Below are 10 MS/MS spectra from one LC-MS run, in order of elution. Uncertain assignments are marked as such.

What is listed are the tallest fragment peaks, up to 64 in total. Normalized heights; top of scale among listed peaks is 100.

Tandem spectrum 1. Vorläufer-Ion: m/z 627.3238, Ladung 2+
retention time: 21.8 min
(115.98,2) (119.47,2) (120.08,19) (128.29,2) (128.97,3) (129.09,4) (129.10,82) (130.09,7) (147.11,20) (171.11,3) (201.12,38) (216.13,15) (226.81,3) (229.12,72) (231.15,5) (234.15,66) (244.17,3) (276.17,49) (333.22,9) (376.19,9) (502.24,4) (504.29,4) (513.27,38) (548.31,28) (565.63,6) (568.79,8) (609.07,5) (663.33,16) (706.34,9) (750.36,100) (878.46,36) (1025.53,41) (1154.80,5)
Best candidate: VEFKSDNTVSK
ID confidence: very high
Calculated monoisotopic mass: 1252.6299 Da
Share of listed intensity explained: 94%
Precursor neutral mass: 1252.633 Da
Residues the ladder does not order: V1-E2, N7-T8
Fragment assignments:
120.08 immonium F
129.10 y1-H2O
130.09 y1-NH3
147.11 y1
201.12 a2
216.13 y2-H2O
229.12 b2
234.15 y2
276.17 internal-FK
333.22 y3
376.19 b3
502.24 b9-NH3++
504.29 b4
513.27 y9++
548.31 y5
568.79 y10-H2O++
663.33 y6
706.34 b6
750.36 y7
878.46 y8
1025.53 y9

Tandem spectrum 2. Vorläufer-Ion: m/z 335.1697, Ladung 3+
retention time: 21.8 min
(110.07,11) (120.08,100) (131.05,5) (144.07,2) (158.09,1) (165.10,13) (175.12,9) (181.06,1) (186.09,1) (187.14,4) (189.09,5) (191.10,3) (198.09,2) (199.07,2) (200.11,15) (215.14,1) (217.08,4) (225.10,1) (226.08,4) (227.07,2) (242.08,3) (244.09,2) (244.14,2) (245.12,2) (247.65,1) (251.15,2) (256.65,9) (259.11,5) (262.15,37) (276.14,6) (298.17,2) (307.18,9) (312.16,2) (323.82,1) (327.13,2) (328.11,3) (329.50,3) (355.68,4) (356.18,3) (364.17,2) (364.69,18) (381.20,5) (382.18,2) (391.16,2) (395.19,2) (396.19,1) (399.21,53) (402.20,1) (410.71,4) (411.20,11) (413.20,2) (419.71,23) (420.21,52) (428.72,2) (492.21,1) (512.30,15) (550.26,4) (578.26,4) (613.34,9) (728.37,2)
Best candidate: FQDTLHSR
ID confidence: very high
Calculated monoisotopic mass: 1002.4883 Da
Share of listed intensity explained: 85%
Precursor neutral mass: 1002.487 Da
Residues the ladder does not order: none
Fragment assignments:
110.07 immonium H
120.08 immonium F
158.09 y1-NH3
175.12 y1
187.14 internal-TL-CO
189.09 internal-DT-CO
191.10 y3-H2O++
199.07 internal-DT-H2O
200.11 y3++
215.14 internal-TL
217.08 internal-DT
225.10 internal-HS
244.09 internal-QD
244.14 y2-H2O
245.12 y2-NH3
247.65 y4-H2O++
251.15 internal-LH
256.65 y4++
259.11 b2-NH3
262.15 y2
276.14 b2
298.17 y5-H2O++
307.18 y5++
329.50 prec-NH3+++
355.68 y6-H2O++
364.69 y6++
381.20 y3-H2O
382.18 y3-NH3
391.16 b3
399.21 y3
419.71 y7-H2O++
420.21 y7-NH3++
428.72 y7++
492.21 b4
512.30 y4
613.34 y5
728.37 y6

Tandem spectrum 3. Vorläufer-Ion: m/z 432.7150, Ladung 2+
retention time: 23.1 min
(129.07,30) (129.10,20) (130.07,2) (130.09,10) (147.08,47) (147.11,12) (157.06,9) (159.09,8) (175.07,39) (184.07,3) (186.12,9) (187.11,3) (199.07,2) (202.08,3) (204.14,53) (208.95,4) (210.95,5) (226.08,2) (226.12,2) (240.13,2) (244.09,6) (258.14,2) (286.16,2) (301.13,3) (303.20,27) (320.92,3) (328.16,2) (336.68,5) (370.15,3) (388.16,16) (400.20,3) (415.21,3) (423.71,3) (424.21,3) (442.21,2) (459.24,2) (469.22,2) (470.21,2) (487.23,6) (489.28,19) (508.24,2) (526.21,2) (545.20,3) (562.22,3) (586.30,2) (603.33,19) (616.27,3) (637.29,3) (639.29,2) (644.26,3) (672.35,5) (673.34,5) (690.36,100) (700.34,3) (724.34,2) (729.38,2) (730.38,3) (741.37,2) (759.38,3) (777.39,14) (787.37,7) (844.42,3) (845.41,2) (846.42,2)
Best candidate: SSSNWVGK
ID confidence: very high
Calculated monoisotopic mass: 863.4137 Da
Share of listed intensity explained: 80%
Precursor neutral mass: 863.415 Da
Residues the ladder does not order: none
Fragment assignments:
129.10 y1-H2O
130.09 y1-NH3
147.08 a2
147.11 y1
157.06 b2-H2O
159.09 immonium W
175.07 b2
184.07 internal-SN-H2O
186.12 y2-H2O
187.11 y2-NH3
202.08 internal-SN
204.14 y2
244.09 b3-H2O
286.16 internal-WV
301.13 internal-NW
303.20 y3
336.68 y6-H2O++
370.15 internal-SNW-H2O
388.16 internal-SNW
400.20 internal-NWV
423.71 prec-H2O++
424.21 prec-NH3++
487.23 internal-SNWV
489.28 y4
545.20 b5-NH3
562.22 b5
586.30 y5-NH3
603.33 y5
672.35 y6-H2O
690.36 y6
759.38 y7-H2O
777.39 y7

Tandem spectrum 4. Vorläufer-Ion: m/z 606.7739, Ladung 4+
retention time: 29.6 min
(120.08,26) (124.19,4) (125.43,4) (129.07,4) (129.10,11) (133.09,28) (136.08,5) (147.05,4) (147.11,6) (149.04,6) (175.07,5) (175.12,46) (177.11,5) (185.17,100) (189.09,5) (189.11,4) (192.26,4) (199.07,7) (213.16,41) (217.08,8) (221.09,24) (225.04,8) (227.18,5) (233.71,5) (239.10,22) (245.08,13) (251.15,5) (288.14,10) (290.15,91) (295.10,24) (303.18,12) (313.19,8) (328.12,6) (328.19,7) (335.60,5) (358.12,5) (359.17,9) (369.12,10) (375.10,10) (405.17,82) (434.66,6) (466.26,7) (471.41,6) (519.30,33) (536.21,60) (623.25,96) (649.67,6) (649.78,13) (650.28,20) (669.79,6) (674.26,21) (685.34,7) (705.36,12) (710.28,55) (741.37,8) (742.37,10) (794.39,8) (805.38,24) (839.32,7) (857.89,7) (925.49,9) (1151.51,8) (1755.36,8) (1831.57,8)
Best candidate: IVN(+0.98)GAYKHEDLQTDESSMDDR
ID confidence: high
Calculated monoisotopic mass: 2423.0547 Da
Share of listed intensity explained: 57%
Precursor neutral mass: 2423.066 Da
Residues the ladder does not order: I1-V2, G4-Q12, T13-D14
Fragment assignments:
129.07 internal-GA
136.08 immonium Y
175.07 internal-SS
175.12 y1
185.17 a2
189.09 internal-TD-CO
199.07 internal-TD-H2O
213.16 b2
217.08 internal-TD
245.08 internal-ED
290.15 y2
328.19 b3
405.17 y3
536.21 y4
623.25 y5
685.34 b12++
710.28 y6
839.32 y7

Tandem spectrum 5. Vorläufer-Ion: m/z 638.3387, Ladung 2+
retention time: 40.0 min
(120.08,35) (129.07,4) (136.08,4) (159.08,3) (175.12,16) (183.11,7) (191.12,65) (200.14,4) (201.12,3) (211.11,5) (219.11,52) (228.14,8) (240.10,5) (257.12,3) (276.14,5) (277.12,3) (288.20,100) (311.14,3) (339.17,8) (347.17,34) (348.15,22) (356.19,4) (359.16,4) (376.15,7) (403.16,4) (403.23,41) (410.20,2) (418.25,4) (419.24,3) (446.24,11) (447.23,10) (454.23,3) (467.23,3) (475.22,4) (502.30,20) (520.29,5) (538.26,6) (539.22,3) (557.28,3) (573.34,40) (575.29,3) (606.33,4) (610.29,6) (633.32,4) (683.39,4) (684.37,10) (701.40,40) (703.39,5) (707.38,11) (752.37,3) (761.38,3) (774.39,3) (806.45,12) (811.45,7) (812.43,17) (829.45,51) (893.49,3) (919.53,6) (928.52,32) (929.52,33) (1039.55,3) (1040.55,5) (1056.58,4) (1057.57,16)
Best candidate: AFQ(+0.98)VQQAVDLR
ID confidence: very high
Calculated monoisotopic mass: 1274.6619 Da
Share of listed intensity explained: 73%
Precursor neutral mass: 1274.663 Da
Residues the ladder does not order: A1-F2
Fragment assignments:
120.08 immonium F
175.12 y1
191.12 a2
200.14 internal-VQ-CO
219.11 b2
228.14 internal-VQ
257.12 internal-QQ
277.12 internal-FQ(+0.98)
288.20 y2
348.15 b3
356.19 internal-VQQ
403.23 y3
447.23 b4
502.30 y4
520.29 y9-H2O++
557.28 b5-H2O
573.34 y5
575.29 b5
683.39 y6-H2O
684.37 y6-NH3
701.40 y6
811.45 y7-H2O
812.43 y7-NH3
829.45 y7
928.52 y8
1039.55 y9-H2O
1040.55 y9-NH3
1057.57 y9

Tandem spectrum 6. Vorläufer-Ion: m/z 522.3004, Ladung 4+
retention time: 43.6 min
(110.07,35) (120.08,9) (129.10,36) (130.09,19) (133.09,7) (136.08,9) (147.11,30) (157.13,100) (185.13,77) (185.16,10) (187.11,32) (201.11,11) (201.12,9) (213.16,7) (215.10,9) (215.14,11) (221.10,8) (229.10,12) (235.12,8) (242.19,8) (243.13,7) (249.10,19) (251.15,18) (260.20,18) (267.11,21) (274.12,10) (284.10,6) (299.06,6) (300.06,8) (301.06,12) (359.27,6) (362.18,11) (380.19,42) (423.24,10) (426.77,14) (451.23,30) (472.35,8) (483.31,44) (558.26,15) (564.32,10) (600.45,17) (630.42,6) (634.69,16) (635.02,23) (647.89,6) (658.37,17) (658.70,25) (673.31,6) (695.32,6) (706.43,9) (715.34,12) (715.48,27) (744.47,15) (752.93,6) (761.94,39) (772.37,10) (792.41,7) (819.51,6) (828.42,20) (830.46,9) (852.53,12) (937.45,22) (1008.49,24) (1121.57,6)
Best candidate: IALEHPMLTDIHDKLVLK
ID confidence: very high
Calculated monoisotopic mass: 2085.1656 Da
Share of listed intensity explained: 75%
Precursor neutral mass: 2085.172 Da
Residues the ladder does not order: L3-H5, P6-M7, L8-D10
Fragment assignments:
110.07 immonium H
129.10 y1-H2O
130.09 y1-NH3
147.11 y1
157.13 a2
185.13 b2
185.16 internal-LV-CO
201.11 internal-PM-CO
213.16 internal-LV
215.14 internal-LT
229.10 internal-PM
235.12 internal-HP
242.19 y2-H2O
243.13 internal-LE
249.10 internal-EH-H2O
251.15 internal-IH
260.20 y2
267.11 internal-EH
359.27 y3
362.18 internal-LEH-H2O
380.19 internal-LEH
426.77 y7++
451.23 internal-ALEH
472.35 y4
483.31 y8++
558.26 internal-PMLTD
564.32 b5
600.45 y5
634.69 y16+++
635.02 y16+++ iso1
647.89 y11++
658.37 y17+++
658.70 y17+++ iso1
715.48 y6
752.93 y13-H2O++
761.94 y13++
792.41 b7
852.53 y7
1121.57 b10

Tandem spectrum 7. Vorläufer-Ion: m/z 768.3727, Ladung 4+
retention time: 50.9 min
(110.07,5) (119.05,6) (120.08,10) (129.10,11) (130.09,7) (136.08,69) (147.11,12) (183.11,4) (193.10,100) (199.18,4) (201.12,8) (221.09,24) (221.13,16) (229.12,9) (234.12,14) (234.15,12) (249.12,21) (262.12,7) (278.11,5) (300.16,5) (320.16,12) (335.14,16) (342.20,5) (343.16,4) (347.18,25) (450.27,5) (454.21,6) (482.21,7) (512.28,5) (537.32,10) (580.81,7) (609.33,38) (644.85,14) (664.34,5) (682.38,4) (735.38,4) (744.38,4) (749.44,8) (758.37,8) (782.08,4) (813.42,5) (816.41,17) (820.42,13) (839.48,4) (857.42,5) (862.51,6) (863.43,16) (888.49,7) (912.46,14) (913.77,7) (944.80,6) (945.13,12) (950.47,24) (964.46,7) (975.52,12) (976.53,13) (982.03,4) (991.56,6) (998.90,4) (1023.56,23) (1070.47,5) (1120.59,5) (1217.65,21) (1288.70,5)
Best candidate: GYNFEDLTDRNIVQEDHPIMSFTISK with an M+1 precursor
ID confidence: high
Calculated monoisotopic mass: 3068.4550 Da
Share of listed intensity explained: 65%
Precursor neutral mass: 3069.462 Da (M+1 peak)
Residues the ladder does not order: G1-Y2, T8-I12, V13-D16, P18-I19, S21-I24
Fragment assignments:
110.07 immonium H
120.08 immonium F
129.10 y1-H2O
130.09 y1-NH3
136.08 immonium Y
147.11 y1
183.11 internal-IS-H2O
193.10 a2
201.12 internal-IS
221.09 b2
221.13 internal-FT-CO
229.12 internal-DL
234.12 internal-NF-CO
234.15 y2
249.12 internal-FT
262.12 internal-NF
278.11 internal-YN
335.14 b3
454.21 a4
482.21 b4
512.28 y9++
580.81 y10++
682.38 y6
744.38 y19+++
758.37 y13-NH3++
782.08 y20+++
813.42 y7
816.41 y14++
820.42 y21+++
863.43 y22+++
912.46 y23+++
950.47 y24+++
1023.56 y9

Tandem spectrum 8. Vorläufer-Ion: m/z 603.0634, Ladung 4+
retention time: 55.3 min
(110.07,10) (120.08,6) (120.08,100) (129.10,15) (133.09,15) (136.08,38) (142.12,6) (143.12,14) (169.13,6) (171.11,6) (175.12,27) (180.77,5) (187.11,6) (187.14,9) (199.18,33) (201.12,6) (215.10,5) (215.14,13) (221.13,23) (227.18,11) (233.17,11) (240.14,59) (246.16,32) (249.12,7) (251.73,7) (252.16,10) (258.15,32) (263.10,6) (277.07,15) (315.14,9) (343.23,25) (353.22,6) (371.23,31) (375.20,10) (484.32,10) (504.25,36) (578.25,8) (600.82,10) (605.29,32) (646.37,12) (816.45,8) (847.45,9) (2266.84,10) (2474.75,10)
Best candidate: GSLIITFDVDFPKEQLTEEAR with an M+1 precursor
ID confidence: high
Calculated monoisotopic mass: 2407.2271 Da
Share of listed intensity explained: 70%
Precursor neutral mass: 2408.224 Da (M+1 peak)
Residues the ladder does not order: G1-L3, T6-F11, P12-L16
Fragment assignments:
120.08 immonium F
175.12 y1
187.11 internal-DV-CO
187.14 internal-IT-CO
199.18 internal-LI-CO
201.12 internal-SL
215.10 internal-DV
215.14 internal-IT
221.13 internal-TF-CO
227.18 internal-LI
240.14 b3-H2O
246.16 y2
249.12 internal-TF
258.15 b3
263.10 internal-FD
343.23 a4
353.22 b4-H2O
371.23 b4
375.20 y3
484.32 b5
504.25 y4
600.82 y10++
605.29 y5

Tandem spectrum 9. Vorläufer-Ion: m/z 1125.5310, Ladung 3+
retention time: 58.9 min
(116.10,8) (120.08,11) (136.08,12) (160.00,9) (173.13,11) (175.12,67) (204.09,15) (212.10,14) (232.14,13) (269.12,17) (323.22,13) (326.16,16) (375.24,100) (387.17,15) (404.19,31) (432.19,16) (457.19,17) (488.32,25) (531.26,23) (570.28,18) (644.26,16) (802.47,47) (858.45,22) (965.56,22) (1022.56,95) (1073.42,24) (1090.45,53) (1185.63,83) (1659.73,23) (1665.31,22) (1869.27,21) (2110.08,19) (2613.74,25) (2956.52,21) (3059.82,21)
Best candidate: ISGDVM(+15.99)NENNPPMMLPNGYVYGYNSLLSIR
ID confidence: high
Calculated monoisotopic mass: 3373.5781 Da
Share of listed intensity explained: 71%
Precursor neutral mass: 3373.571 Da
Residues the ladder does not order: I1-N10, P11-L15, P16-V20, G22-Y23, N24-L26, S28-I29
Fragment assignments:
136.08 immonium Y
173.13 a2
175.12 y1
212.10 internal-NP
269.12 internal-PNG
326.16 internal-PPM
375.24 y3
432.19 internal-PNGY
457.19 internal-PPMM
488.32 y4
531.26 internal-PNGYV
570.28 internal-PPMML
802.47 y7
858.45 y15++
1022.56 y9
1073.42 b10-NH3
1090.45 b10
1185.63 y10
1659.73 b15

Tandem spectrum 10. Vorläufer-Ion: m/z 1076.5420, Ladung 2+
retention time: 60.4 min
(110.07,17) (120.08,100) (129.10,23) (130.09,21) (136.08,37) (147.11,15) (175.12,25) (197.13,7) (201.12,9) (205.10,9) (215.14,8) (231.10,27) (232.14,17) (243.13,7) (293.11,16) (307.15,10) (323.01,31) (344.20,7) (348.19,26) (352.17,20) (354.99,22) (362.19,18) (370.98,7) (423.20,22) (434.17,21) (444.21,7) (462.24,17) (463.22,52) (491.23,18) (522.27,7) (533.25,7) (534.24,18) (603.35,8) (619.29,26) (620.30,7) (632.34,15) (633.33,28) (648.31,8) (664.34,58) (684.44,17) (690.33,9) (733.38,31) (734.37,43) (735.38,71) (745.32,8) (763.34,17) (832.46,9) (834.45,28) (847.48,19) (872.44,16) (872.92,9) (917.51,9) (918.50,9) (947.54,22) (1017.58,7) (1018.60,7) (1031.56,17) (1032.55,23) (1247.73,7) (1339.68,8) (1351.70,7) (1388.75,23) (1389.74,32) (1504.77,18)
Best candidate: TEVNGFDPLFNAITGLNGSGK with an M+1 precursor
ID confidence: low
Not ruled out: TEVNGFDPLFNAITGLN(+0.98)GSGK, very low
Precursor neutral mass: 2151.069 Da (M+1 peak)
Fragment assignments (best match):
120.08 immonium F
129.10 y1-H2O
130.09 y1-NH3
147.11 y1
231.10 b2
348.19 y4
434.17 internal-NGFD
444.21 b4
462.24 y5
632.34 y7
648.31 b6
733.38 y8
745.32 b7-H2O
763.34 b7
917.51 y10
1031.56 y11
1032.55 y11 iso1
1388.75 y14

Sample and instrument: The analysed material came from Homo sapiens. Peptides were produced with trypsin as the protease. Fragment ions were generated by HCD.